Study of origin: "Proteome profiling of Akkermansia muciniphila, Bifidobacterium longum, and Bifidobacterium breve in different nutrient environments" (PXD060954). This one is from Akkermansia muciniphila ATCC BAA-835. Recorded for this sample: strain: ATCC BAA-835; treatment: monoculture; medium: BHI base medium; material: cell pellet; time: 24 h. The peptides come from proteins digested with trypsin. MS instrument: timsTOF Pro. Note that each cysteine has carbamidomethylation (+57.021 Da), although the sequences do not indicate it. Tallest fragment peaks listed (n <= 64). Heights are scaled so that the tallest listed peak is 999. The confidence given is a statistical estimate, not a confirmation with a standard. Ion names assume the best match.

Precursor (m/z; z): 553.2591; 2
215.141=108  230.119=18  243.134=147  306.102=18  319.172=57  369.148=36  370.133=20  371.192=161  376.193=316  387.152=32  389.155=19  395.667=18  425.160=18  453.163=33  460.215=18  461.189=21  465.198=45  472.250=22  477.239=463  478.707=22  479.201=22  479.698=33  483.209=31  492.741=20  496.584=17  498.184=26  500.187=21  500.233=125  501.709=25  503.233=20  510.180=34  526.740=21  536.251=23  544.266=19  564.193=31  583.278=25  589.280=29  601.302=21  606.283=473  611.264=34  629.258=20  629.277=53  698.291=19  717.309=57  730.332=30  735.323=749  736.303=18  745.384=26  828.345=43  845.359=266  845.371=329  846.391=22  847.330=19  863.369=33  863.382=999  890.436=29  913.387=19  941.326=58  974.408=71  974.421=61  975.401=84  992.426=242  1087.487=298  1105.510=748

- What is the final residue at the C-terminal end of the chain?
  R (arginine).

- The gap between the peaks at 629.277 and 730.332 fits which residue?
  With a residue mass of 101.048, threonine (T) matches the gap of 101.055.

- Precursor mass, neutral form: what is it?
  1104.504 Da, from (m/z − 1.00728) × 2.

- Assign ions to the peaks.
  319.172: y3 +GSR, 376.193: y4 +G, 477.239: y5 +T, 606.283: y6 +E, 735.323: y7 +E, 863.382: y8 +Q, 992.426: y9 +E, 243.134: b2 +LE, 371.192: b3 +Q, 500.233: b4 +E, 629.277: b5 +E, 730.332: b6 +T, 460.215: y5-NH3, 230.119: y5-H2O^2+, 717.309: y7-H2O, 845.371: y8-H2O, 974.421: y9-H2O, 975.401: y9-NH3, 483.209: b4-NH3, 611.264: b5-H2O, 913.387: b9-H2O, 215.141: a2, 1105.510: precursor, 387.152: int. EQE

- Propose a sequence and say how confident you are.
  LEQEETGGSR 0.99

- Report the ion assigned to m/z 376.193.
  The signal at m/z 376.193 is annotated y4: the last 4 residues (GGSR), charge 1+.

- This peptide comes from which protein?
  Heavy metal translocating P-type ATPase (Amuc_0876, B2UQH4), residues 85 to 94.

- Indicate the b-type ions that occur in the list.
  b2, b3, b4, b5 and b6.

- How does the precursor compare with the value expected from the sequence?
  Referenced to the computed m/z of 553.2596, the error is -1.0 ppm.